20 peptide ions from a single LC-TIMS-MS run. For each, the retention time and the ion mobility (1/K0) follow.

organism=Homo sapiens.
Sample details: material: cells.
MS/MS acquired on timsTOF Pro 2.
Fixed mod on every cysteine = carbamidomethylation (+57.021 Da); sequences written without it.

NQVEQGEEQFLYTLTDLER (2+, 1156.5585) RT 107.8 min; 1/K0 = 1.246
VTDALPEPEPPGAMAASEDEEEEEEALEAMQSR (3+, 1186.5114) RT 101.2 min; 1/K0 = 1.086
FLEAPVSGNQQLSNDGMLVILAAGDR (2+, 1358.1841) RT 106.8 min; 1/K0 = 1.334
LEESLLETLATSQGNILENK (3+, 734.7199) RT 104.4 min; 1/K0 = 0.960
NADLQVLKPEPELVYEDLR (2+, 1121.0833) RT 94.1 min; 1/K0 = 1.241
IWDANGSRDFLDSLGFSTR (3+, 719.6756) RT 101.5 min; 1/K0 = 0.873
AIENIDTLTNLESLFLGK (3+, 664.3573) RT 114.4 min; 1/K0 = 0.895
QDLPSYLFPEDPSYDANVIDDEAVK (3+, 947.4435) RT 104.5 min; 1/K0 = 1.011
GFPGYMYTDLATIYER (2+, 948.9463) RT 103.2 min; 1/K0 = 1.122
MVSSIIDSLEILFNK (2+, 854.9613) RT 116.4 min; 1/K0 = 1.052
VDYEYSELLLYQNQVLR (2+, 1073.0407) RT 101.8 min; 1/K0 = 1.205
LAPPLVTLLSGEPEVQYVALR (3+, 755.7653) RT 112.4 min; 1/K0 = 0.973
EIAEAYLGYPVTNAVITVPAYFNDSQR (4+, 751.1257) RT 109.1 min; 1/K0 = 0.993
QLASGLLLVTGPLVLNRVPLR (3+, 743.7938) RT 107.0 min; 1/K0 = 1.044
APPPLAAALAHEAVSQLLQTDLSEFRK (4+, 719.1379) RT 111.9 min; 1/K0 = 0.965
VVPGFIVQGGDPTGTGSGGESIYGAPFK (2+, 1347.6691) RT 97.7 min; 1/K0 = 1.293
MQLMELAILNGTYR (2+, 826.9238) RT 103.2 min; 1/K0 = 1.052
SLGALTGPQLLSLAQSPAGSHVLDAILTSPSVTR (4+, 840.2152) RT 111.6 min; 1/K0 = 1.050
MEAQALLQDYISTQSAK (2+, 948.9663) RT 94.0 min; 1/K0 = 1.129
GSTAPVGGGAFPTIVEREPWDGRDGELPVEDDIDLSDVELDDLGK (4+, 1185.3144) RT 108.1 min; 1/K0 = 0.984